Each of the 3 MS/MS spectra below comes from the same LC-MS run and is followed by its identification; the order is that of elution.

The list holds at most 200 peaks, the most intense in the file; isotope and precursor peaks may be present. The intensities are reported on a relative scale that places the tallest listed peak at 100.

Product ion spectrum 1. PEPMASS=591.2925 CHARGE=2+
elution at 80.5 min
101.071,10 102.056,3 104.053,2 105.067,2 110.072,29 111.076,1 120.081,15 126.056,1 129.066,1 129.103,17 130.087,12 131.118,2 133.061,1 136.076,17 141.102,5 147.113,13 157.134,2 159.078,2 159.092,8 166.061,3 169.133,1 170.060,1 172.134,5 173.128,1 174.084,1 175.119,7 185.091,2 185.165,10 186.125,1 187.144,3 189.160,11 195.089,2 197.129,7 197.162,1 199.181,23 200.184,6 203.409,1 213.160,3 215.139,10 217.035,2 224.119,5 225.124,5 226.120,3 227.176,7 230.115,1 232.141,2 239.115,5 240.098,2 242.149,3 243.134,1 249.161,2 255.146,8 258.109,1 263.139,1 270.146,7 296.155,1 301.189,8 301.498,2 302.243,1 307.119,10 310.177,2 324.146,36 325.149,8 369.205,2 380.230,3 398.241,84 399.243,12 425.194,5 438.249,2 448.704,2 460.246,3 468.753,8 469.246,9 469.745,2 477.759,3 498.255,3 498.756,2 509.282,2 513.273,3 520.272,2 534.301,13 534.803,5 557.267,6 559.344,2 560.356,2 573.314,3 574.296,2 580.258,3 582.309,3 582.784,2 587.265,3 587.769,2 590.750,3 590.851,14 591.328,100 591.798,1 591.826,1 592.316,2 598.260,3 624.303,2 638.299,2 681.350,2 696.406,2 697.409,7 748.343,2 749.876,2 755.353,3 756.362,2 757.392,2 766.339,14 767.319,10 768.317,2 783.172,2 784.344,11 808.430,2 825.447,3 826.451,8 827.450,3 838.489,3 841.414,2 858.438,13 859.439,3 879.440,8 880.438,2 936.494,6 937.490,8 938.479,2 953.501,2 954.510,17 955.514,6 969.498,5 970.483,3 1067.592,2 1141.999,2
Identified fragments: 147.113 y1 +K, 301.189 y3 +PG, 398.241 y4 +P, 513.273 y5 +D, 757.392 y7 +LM, 858.438 y8 +T, 498.255 y9^2 +H, 324.146 b2 +WH, 425.194 b3 +T, 784.344 b6 +LMD, 129.103 y1-H2O, 130.087 y1-NH3, 186.125 y2-H2O, 380.230 y4-H2O, 841.414 y8-NH3, 520.272 b4-H2O, 766.339 b6-H2O, 296.155 a2, 582.784 parent-NH3^2, 104.053 immonium M, 110.072 immonium H, 159.092 immonium W, 111.076 immonium H isotope, 325.149 b2 isotope, 399.243 y4 isotope, 498.756 y9^2 isotope, 859.439 y8 isotope
Call: WHTLMDPPGK (99%)
Theoretical neutral mass: 1180.5699 Da
Cleavages seen: 7 of 9
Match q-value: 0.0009

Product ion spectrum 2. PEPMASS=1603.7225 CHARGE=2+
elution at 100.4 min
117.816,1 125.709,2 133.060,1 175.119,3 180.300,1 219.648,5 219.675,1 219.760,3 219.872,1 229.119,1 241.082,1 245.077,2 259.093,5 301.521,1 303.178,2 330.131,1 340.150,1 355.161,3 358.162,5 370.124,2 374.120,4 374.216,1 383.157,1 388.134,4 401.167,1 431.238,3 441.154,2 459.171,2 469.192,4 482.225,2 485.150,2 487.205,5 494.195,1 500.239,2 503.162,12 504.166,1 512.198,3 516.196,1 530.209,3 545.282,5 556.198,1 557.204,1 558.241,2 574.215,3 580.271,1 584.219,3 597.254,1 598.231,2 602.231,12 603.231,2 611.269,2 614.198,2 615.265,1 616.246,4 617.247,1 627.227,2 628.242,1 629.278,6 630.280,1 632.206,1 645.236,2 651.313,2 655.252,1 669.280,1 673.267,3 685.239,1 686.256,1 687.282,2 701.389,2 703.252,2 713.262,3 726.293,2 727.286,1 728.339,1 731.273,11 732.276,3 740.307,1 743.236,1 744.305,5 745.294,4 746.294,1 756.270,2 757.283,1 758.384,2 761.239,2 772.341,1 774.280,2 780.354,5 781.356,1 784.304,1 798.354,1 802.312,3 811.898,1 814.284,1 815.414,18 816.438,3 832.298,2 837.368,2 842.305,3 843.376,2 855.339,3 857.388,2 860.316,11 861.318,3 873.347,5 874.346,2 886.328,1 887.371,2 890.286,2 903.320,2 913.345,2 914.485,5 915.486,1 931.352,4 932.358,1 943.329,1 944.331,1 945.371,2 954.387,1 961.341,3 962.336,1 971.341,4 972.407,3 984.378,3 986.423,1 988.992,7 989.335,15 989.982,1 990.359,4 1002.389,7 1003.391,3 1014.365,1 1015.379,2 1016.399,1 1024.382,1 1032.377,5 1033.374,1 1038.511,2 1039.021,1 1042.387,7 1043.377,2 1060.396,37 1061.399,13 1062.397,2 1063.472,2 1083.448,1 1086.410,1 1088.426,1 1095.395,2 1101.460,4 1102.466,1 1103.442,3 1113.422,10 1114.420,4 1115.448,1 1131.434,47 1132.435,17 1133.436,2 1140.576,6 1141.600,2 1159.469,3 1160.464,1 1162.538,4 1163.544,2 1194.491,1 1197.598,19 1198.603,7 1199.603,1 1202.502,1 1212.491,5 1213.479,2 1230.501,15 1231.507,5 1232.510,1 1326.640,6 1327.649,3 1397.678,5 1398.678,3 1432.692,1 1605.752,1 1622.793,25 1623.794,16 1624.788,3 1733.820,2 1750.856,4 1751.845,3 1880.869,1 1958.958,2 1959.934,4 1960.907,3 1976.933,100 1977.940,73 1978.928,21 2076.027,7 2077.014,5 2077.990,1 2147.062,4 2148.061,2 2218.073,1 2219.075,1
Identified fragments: 175.119 y1 +R, 303.178 y2 +Q, 374.216 y3 +A, 431.238 y4 +G, 545.282 y5 +N, 758.384 y8 +GGV, 815.414 y9 +G, 914.485 y10 +V, 1140.576 y12 +PE, 1197.598 y13 +G, 1326.640 y14 +E, 1397.678 y15 +A, 1622.793 y17 +PQ, 811.898 y17^2, 1750.856 y18 +Q, 1976.933 y20 +PE, 2076.027 y21 +V, 1038.511 y21^2, 2147.062 y22 +A, 2218.073 y23 +A, 245.077 b2 +DE, 374.120 b3 +E, 503.162 b4 +E, 602.231 b5 +V, 731.273 b6 +E, 860.316 b7 +E, 1060.396 b9 +EA, 1131.434 b10 +A, 1230.501 b11 +V, 1605.752 y17-NH3, 1733.820 y18-NH3, 1959.934 y20-NH3, 485.150 b4-H2O, 584.219 b5-H2O, 713.262 b6-H2O, 842.305 b7-H2O, 971.341 b8-H2O, 1042.387 b9-H2O, 1113.422 b10-H2O, 1212.491 b11-H2O, 1103.442 a10, 1202.502 a11, 229.119 int. EV, 241.082 int. EE-H2O, 259.093 int. EE, 330.131 int. EEA, 340.150 int. EEV-H2O, 355.161 int. PEQ, 358.162 int. EEV, 370.124 int. EEE-H2O, 388.134 int. EEE, 401.167 int. EEAA, 459.171 int. EEEA, 487.205 int. EEEV, 580.271 int. PEQPQ, 651.313 int. PEQPQA, 504.166 b4 isotope, 603.231 b5 isotope, 732.276 b6 isotope, 861.318 b7 isotope, 915.486 y10 isotope, 1039.021 y21^2 isotope, 1061.399 b9 isotope, 1062.397 b9 2nd isotope, 1114.420 b10-H2O isotope, 1132.435 b10 isotope, 1133.436 b10 2nd isotope, 1198.603 y13 isotope, 1199.603 y13 2nd isotope, 1231.507 b11 isotope, 1232.510 b11 2nd isotope, 1327.649 y14 isotope, 1398.678 y15 isotope, 1623.794 y17 isotope, 1624.788 y17 2nd isotope, 1751.845 y18 isotope, 1977.940 y20 isotope, 1978.928 y20 2nd isotope, 2077.014 y21 isotope, 2148.061 y22 isotope, 2219.075 y23 isotope
Call: DEEEVEEEAAVPEQPQAEGPEVGGGVNGAQR (98%)
Theoretical neutral mass: 3205.4283 Da
Cleavages seen: 24 of 30
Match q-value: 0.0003

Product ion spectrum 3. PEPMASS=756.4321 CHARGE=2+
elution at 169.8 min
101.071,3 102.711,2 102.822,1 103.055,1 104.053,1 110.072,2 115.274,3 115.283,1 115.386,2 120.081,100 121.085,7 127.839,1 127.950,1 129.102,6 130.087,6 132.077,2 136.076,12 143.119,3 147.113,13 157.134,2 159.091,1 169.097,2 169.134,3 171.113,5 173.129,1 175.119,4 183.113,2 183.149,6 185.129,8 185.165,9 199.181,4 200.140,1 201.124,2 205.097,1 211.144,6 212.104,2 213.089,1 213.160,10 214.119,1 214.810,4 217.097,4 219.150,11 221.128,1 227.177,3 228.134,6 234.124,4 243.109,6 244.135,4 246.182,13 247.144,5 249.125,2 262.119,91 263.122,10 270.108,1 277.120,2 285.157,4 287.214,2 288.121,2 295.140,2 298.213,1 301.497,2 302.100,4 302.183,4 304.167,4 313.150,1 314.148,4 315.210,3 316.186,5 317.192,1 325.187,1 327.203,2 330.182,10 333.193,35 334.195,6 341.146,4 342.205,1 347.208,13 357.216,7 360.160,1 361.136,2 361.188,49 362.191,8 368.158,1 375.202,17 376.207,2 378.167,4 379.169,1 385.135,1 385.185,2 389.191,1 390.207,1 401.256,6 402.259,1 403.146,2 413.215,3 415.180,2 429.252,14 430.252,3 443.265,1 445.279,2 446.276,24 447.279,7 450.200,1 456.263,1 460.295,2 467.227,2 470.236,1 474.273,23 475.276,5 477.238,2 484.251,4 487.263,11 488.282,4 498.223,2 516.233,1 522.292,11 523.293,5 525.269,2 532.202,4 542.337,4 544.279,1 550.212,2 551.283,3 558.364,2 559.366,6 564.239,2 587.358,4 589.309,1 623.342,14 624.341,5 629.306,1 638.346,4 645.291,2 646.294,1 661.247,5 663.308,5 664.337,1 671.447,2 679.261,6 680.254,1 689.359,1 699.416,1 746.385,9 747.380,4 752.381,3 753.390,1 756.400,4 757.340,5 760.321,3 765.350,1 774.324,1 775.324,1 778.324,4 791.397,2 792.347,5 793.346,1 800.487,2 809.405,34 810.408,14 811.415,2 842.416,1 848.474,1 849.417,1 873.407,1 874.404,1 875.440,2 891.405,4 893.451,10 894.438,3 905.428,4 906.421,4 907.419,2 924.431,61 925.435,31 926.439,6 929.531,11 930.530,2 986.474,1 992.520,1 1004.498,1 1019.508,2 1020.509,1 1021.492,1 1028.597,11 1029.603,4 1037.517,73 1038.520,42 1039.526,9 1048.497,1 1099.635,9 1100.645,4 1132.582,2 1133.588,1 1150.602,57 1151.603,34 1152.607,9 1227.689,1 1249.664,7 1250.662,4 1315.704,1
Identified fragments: 147.113 y1 +K, 445.279 y4 +NIA, 558.364 y5 +L, 671.447 y6 +I, 800.487 y7 +E, 929.531 y8 +E, 1028.597 y9 +V, 1099.635 y10 +A, 1227.689 y11 +Q, 171.113 b2 +VA, 285.157 b3 +N, 413.215 b4 +Q, 484.251 b5 +A, 129.102 y1-H2O, 130.087 y1-NH3, 200.140 y2-H2O, 201.124 y2-NH3, 456.263 y8-H2O^2, 467.227 b5-NH3, 143.119 a2, 101.071 immonium Q, 930.530 y8 isotope, 1029.603 y9 isotope, 1100.645 y10 isotope
Call: VANQAVEEILNIAK (90%)
Theoretical neutral mass: 1510.8355 Da
Cleavages seen: 10 of 13
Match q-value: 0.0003
Probable co-eluting peptide: GGFVLLDGETFEVK/2 at m/z 755.89, with 246.182 y2, 262.119 b3, 361.188 b4, 474.273 b5, 522.292 y4, 587.358 b6, 623.342 y5, 752.381 y6, 809.405 y7, 924.431 y8, 1037.517 y9, 1150.602 y10, 1249.664 y11

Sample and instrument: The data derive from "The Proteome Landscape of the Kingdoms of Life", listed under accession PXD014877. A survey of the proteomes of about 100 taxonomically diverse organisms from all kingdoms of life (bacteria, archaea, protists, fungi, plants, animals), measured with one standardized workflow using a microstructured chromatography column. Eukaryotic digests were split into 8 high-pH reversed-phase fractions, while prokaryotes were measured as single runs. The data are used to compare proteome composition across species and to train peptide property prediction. Sample details: organism: Gallus gallus; fraction: high-pH fraction 7. Digestion of the proteins employed trypsin. Instrument: Q Exactive (fragmentation by HCD).